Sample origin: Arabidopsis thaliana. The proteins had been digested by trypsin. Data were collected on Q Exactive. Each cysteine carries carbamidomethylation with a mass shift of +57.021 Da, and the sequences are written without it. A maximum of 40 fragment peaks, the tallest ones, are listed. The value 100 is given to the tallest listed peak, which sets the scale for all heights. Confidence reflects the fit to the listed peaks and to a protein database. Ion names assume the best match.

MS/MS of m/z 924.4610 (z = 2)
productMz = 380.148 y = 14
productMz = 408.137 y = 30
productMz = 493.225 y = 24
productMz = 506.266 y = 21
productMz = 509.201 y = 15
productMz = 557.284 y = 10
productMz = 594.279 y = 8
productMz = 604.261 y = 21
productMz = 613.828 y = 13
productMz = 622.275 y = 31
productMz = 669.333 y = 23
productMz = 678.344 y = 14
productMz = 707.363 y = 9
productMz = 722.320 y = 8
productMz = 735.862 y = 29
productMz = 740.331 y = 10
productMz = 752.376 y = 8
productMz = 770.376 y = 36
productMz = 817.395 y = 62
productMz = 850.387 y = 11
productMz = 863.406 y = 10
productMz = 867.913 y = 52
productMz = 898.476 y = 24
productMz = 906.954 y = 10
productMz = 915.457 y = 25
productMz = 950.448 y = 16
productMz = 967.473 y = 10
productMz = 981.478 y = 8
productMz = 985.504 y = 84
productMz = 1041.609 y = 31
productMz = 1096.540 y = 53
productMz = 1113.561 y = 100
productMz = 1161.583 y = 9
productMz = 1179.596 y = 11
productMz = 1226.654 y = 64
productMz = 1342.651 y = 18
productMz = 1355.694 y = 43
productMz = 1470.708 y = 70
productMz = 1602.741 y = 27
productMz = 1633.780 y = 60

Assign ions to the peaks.
mz,ion
506.266,y4+
669.333,y5+
770.376,y6+
898.476,y7+
985.504,y8+
1113.561,y9+
557.284,y9++
1226.654,y10+
613.828,y10++
1355.694,y11+
678.344,y11++
1470.708,y12+
735.862,y12++
1633.780,y13+
817.395,y13++
867.913,y14++
493.225,b4+
622.275,b5+
863.406,b7+
950.448,b8+
1179.596,b10+
1342.651,b11+
1602.741,b13+
752.376,y6-H2O+
1096.540,y9-NH3+
604.261,b5-H2O+
1161.583,b10-H2O+
594.279,a5+
915.457,parent-H2O++
380.148,TYD internal

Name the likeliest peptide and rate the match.
1. LTYDEIQSKTYMEVK (0.99)

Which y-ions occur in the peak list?
y4, y5, y6, y7, y8, y9, y10, y11, y12, y13 and y14.